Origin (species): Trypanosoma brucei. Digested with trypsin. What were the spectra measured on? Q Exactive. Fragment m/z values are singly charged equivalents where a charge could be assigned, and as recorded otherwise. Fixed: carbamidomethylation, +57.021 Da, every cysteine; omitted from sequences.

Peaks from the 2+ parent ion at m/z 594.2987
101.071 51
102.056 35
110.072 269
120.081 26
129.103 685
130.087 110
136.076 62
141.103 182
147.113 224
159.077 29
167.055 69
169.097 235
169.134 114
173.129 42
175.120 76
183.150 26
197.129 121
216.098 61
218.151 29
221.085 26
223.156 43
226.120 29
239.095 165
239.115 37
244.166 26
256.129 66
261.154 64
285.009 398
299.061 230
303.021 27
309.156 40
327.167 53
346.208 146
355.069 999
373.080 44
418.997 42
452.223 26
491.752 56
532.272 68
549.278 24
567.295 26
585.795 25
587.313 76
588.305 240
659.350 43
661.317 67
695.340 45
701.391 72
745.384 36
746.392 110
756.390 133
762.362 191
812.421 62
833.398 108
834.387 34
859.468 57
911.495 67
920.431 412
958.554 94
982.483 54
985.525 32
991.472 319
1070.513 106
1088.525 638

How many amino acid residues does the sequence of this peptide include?
13 amino acid residues.

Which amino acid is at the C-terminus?
K, that is, lysine.

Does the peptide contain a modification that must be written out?
No, none to report.

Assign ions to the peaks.
y1-H2O (129.103); y12 (1088.525); y10 (920.431); y11 (991.472); y1 (147.113); y8 (762.362); y4 (346.208); b2 (197.129); a2 (169.134); y1-NH3 (130.087); y9 (833.398); y12-H2O (1070.513); y6 (532.272); y7 (661.317); internal PAS (256.129); internal PASA (327.167); imm E (102.056); y2 (218.151); prec-NH3 2+ (585.795)

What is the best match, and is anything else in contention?
VPASATEADGAAK
Est. probability: 99%

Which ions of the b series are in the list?
b2.